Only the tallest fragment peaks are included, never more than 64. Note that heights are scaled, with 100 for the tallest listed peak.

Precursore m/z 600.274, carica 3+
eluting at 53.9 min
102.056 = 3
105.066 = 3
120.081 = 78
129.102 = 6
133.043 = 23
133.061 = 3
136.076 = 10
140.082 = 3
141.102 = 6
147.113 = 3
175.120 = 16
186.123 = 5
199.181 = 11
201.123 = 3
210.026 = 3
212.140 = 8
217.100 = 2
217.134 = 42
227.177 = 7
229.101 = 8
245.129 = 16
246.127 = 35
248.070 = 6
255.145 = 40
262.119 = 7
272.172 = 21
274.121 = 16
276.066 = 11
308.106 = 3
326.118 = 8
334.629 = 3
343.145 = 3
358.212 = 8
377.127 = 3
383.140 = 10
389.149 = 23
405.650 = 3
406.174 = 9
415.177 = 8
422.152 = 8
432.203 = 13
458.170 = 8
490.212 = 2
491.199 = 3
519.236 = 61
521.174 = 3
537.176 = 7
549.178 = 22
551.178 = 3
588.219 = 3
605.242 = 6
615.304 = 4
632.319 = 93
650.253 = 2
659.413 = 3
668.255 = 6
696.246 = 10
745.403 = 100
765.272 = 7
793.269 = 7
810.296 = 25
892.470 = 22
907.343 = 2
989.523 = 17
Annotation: {"y1": 175.120, "y2": 272.172, "y3": 432.203, "y4": 519.236, "y5": 632.319, "y6": 745.403, "y7": 892.470, "y8": 989.523, "b2": 274.121, "b3": 389.149, "b4": 549.178, "b5": 696.246, "b6": 810.296, "b7": 907.343, "y2-NH3": 255.145, "y3-NH3": 415.177, "b6-NH3": 793.269, "a1": 133.043, "a2": 246.127, "a5": 668.255, "LL-CO internal": 199.181, "LS internal": 201.123, "PF-CO internal": 217.134, "LL internal": 227.177, "PF internal": 245.129, "SC[Carbamidomethyl] internal": 248.070, "FN internal": 262.119, "DC[Carbamidomethyl] internal": 276.066, "C[Carbamidomethyl]F internal": 308.106, "PFL internal": 358.212, "C[Carbamidomethyl]FN internal": 422.152, "DC[Carbamidomethyl]FN internal": 537.176, "imm F": 120.081}
Likeliest peptide: C[Carbamidomethyl]LDC[Carbamidomethyl]FNPFLLSC[Carbamidomethyl]PR - 99%
Calculated mass: 1797.8001 Da | Explained intensity: 84% | Bonds covered: 12 of 13 | Protein match: Phospholipase A1 member A (PLA1A, Q53H76) | Protein positions: 293-306 | Order not shown by the fragments: C1-L2

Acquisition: This one is from Homo sapiens. The sample: material: ejaculated spermatozoa. Proteins were digested with trypsin. The spectra were recorded with HCD fragmentation.